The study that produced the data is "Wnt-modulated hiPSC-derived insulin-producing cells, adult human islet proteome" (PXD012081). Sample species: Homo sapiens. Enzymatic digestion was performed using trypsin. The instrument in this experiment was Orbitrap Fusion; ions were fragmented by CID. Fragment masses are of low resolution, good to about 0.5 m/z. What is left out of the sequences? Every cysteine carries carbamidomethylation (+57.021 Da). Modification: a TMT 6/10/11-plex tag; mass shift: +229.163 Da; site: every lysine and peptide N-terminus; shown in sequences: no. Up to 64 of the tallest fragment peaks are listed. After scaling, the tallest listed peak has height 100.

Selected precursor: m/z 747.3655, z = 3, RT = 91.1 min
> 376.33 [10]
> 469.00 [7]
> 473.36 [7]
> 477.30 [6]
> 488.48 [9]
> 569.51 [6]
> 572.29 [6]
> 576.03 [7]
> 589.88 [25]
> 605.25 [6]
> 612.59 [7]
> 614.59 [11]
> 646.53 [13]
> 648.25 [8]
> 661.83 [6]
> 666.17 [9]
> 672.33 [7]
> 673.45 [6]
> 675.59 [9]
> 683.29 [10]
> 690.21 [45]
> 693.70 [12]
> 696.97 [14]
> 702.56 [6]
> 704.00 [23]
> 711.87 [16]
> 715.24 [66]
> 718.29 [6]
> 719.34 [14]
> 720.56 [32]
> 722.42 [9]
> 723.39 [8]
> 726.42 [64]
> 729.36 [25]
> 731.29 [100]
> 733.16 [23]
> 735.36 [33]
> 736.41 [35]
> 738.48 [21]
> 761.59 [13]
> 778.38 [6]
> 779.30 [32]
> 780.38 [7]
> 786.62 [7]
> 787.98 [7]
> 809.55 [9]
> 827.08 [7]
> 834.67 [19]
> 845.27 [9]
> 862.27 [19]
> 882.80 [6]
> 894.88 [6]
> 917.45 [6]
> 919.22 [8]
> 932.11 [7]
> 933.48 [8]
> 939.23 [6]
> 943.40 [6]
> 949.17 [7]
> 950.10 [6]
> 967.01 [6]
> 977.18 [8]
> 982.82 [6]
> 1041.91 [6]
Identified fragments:
- y4, 477.30
- y5 +Q, 605.25
- y6 +Q, 733.16
- y7 +E, 862.27
- y8(2+) +I, 488.48
- y12(2+), 683.29
- y13(2+) +P, 731.29
- y14(2+) +I, 787.98
- b3 +EFC, 666.17
- b4 +I, 779.30
- b10(2+), 690.21
- b15(2+), 982.82
- y7-NH3, 845.27
- y13-H2O(2+), 722.42
- b3-H2O, 648.25
- b12-H2O(2+), 809.55
- b4+i, 780.38
Candidates:
#1 EFCIPTSSNIEQQNSTR	0.99
Modifications: only the fixed ones
Intensity explained: 33%
Species: Homo sapiens